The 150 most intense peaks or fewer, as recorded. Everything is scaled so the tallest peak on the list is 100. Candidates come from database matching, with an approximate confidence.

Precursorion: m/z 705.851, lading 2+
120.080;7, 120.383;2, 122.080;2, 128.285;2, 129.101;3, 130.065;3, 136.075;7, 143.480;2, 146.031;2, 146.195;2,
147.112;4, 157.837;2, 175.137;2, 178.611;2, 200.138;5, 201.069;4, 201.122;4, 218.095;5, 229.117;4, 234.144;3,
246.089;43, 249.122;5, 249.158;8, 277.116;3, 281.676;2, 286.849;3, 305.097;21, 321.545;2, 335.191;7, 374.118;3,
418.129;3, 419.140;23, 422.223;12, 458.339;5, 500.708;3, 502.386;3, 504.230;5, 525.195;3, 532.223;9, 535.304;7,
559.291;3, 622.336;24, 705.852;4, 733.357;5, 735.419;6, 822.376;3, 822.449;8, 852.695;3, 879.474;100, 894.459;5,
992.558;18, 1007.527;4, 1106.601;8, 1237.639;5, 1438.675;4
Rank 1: (+42.01)-MMNLGSLSLSTSK, 99%
Mods: acetylation on the N-terminus; Chemical formula: C58H103N15O21S2; Intensity explained: 73%; Bonds covered: 12 of 12; Residues the ladder does not order: none
Peak assignments:
129.101 → y1-18
147.112 → y1
201.122 → SL internal
218.095 → MN-28 internal
234.144 → y2
246.089 → MN internal
305.097 → b2
335.191 → y3
419.140 → b3
422.223 → y4
504.230 → a4
532.223 → b4
535.304 → y5
622.336 → y6
705.852 → parent^2
735.419 → y7
822.449 → y8
879.474 → y9
992.558 → y10
1106.601 → y11
1237.639 → y12

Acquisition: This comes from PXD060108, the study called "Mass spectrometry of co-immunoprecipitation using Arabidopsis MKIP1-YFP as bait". Origin (species): Arabidopsis thaliana. Sample details: strain: Col-0; extract: anti-YFP co-immunoprecipitate. The proteins underwent trypsin digestion. Mass spectrometer: Q Exactive. Processing: isotope clusters collapsed and converted to charge 1; other peaks left as measured.